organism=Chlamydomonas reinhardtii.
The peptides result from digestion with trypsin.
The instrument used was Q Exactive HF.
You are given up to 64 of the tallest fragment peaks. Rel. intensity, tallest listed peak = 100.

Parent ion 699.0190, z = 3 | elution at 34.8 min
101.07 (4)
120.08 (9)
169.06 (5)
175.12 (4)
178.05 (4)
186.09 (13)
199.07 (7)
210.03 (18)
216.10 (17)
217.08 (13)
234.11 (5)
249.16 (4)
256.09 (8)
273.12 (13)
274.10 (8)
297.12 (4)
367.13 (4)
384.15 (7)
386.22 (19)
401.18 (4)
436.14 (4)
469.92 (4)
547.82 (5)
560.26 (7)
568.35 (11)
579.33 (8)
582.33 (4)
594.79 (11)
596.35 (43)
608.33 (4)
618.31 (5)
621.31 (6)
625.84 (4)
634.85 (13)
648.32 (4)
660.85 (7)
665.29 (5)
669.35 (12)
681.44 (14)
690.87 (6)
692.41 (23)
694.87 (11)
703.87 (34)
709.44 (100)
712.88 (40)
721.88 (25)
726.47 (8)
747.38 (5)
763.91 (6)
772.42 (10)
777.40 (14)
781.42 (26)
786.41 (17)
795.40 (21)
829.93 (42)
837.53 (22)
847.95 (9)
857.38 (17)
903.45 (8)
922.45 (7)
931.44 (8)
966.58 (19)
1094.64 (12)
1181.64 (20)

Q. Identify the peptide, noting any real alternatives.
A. QTRPILKEQSSSSFSQGQS
Chance of being right: 99%

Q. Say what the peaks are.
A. a1 (101.07); imm(F) (120.08); internal QG (186.09); y2-H2O (216.10); y2-NH3 (217.08); y2 (234.11); y3-H2O (273.12); y3-NH3 (274.10); b3 (386.22); y4-H2O (401.18); b9++ (547.82); a5 (568.35); b5-NH3 (579.33); b10-H2O++ (582.33); b5 (596.35); b11-H2O++ (625.84); b11++ (634.85); b12-H2O++ (669.35); b6-NH3 (692.41); b6 (709.44); b13-H2O++ (712.88); b13++ (721.88); b14-H2O++ (786.41); b15-H2O++ (829.93); b7 (837.53); b8 (966.58); b9 (1094.64)

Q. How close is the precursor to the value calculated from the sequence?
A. From the calculated m/z, 699.0187, an error of +0.5 ppm follows.

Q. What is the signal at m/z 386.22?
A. m/z 386.22 is identified as b3, representing the first 3 residues (QTR), charge 1+.